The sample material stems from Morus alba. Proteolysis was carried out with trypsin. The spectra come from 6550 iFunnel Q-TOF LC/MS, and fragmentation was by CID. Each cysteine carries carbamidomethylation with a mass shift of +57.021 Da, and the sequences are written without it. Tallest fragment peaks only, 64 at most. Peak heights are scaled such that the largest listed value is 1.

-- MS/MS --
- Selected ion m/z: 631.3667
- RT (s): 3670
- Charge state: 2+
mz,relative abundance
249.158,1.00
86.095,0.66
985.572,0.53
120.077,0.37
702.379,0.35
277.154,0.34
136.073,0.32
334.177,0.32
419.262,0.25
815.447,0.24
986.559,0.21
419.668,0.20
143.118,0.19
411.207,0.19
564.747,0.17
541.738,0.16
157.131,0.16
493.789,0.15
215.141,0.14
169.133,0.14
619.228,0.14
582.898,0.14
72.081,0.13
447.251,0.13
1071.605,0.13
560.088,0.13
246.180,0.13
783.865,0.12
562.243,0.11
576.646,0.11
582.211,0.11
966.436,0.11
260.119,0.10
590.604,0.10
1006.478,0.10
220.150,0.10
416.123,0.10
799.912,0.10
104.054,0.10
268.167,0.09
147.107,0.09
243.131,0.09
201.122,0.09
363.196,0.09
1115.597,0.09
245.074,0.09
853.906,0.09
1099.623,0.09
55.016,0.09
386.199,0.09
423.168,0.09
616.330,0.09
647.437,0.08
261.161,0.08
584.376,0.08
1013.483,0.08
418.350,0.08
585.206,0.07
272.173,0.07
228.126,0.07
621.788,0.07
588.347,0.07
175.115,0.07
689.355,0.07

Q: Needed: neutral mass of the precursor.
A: Mass (neutral) 1260.719 Da, computed as (m/z − 1.00728) × 2.

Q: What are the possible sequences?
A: YLGLLNDQVVK
Posterior probability: 95%
Other contenders: none

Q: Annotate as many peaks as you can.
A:
ion	m/z
V immonium	72.081
L/I immonium	86.095
Y immonium	136.073
y2	246.180
a2	249.158
b2	277.154
b3	334.177
y6	702.379
y7	815.447
y9	985.572
b10	1115.597

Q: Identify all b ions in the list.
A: b2, b3 and b10.

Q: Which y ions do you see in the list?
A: y2, y6, y7 and y9.

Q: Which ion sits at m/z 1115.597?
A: The m/z 1115.597 peak is b10, meaning the first 10 residues (YLGLLNDQVV), charge 1+.